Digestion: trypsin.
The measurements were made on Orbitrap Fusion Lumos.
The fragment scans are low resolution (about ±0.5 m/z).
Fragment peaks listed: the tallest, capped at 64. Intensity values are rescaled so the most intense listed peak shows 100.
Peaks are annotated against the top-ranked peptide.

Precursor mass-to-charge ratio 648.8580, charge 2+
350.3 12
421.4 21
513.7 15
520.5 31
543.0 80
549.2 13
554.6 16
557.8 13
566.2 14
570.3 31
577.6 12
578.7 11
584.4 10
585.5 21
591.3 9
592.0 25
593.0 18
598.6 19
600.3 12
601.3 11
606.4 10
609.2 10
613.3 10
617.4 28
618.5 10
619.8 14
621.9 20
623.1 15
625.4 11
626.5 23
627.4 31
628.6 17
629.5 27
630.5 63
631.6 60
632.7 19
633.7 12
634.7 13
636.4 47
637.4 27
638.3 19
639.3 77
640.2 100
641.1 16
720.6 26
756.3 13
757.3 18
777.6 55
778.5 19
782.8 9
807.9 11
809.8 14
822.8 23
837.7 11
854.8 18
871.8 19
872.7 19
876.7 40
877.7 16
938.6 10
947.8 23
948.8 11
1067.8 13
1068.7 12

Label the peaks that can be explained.
b3 at 350.3; b4 at 421.4; b5 at 520.5; y10(2+) at 543.0; y5-NH3 at 606.4; prec-H2O(2+) at 640.2; y6 at 720.6; y7 at 777.6; y7 iso1 at 778.5; y8 at 876.7; y8 iso1 at 877.7; y9 at 947.8; y9 iso1 at 948.8

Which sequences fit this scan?
VIHAVGPVYEGR
Match probability: 0.98

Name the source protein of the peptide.
Macro domain-containing protein (SELMODRAFT_132911, D8T5Z4), residues 94 to 105 (shared; other genes: 1).

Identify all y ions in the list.
y6, y7, y8, y9 and y10.

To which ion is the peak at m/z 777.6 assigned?
You are looking at y7 at m/z 777.6, which corresponds to the last 7 residues (GPVYEGR), charge 1+.

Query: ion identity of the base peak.
It is prec-H2O(2+) at m/z 640.2: the whole peptide after loss of water.